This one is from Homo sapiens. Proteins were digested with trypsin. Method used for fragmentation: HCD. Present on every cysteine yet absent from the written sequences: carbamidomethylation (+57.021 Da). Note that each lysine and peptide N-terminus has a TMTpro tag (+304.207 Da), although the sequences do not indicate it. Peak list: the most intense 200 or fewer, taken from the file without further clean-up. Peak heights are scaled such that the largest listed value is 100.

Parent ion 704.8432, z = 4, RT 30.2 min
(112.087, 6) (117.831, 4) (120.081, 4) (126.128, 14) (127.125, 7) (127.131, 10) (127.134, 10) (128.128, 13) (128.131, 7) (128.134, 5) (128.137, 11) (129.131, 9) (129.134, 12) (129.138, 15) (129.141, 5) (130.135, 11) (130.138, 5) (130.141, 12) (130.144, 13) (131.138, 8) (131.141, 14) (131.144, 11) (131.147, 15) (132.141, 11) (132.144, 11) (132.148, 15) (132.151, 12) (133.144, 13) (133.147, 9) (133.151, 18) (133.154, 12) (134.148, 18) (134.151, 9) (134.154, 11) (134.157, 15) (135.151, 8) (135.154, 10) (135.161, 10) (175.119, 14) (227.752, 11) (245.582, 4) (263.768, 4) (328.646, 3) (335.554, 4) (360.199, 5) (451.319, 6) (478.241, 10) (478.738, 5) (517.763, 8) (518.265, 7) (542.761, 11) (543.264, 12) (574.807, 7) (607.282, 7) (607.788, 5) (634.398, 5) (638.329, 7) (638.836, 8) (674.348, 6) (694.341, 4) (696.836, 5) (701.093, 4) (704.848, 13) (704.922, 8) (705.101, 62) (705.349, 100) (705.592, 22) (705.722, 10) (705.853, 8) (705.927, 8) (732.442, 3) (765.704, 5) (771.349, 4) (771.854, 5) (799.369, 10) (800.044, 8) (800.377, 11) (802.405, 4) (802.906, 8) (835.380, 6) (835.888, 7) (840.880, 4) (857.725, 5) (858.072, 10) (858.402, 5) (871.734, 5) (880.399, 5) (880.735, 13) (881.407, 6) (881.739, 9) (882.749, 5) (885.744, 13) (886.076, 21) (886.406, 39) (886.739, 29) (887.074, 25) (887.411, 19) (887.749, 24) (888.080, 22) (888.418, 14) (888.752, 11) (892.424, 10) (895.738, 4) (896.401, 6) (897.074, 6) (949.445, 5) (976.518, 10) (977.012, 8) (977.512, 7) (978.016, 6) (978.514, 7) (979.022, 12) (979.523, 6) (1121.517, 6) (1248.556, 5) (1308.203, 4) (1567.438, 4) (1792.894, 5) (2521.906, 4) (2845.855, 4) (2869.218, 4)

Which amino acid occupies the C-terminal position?
Arginine, written R.

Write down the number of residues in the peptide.
It has 20 residues.

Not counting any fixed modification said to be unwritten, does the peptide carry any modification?
None.

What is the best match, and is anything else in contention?
DRDTQNLQAQEEEREFYNAR (prob. 0.99)

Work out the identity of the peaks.
imm(R-NH3) at 112.087, imm(F) at 120.081, reporter at 126.128, reporter at 127.125, reporter at 127.131, reporter at 127.134, reporter at 128.128, reporter at 128.131, reporter at 128.134, reporter at 128.137, reporter at 129.131, reporter at 129.134, reporter at 129.138, reporter at 129.141, reporter at 130.135, reporter at 130.138, reporter at 130.141, reporter at 130.144, reporter at 131.138, reporter at 131.141, reporter at 131.144, reporter at 131.147, reporter at 132.141, reporter at 132.144, reporter at 132.148, reporter at 132.151, reporter at 133.144, reporter at 133.147, reporter at 133.151, reporter at 133.154, reporter at 134.148, reporter at 134.151, reporter at 134.154, reporter at 134.157, reporter at 135.151, reporter at 135.154, reporter at 135.161, y1 at 175.119, y3 at 360.199, y7(2+) at 478.241, y7(2+) isotope at 478.738, b6(2+) at 517.763, b6(2+) isotope at 518.265, y8(2+) at 542.761, y8(2+) isotope at 543.264, y9(2+) at 607.282, y9(2+) isotope at 607.788, b8(2+) at 638.329, b8(2+) isotope at 638.836, b3-NH3 at 674.348, y12(2+) at 771.349, y12(2+) isotope at 771.854, y6 at 799.369, b11(2+) at 802.405, y13(2+) at 835.380, y13(2+) isotope at 835.888, b18(3+) at 857.725, b19(3+) at 881.407, b19(3+) isotope at 881.739

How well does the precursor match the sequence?
Referenced to the computed m/z of 704.8434, the error is -0.3 ppm.

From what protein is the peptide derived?
Smad nuclear-interacting protein 1 (SNIP1, Q8TAD8), residues 166 to 185.

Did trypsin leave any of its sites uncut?
2 in total, after R2 and R14.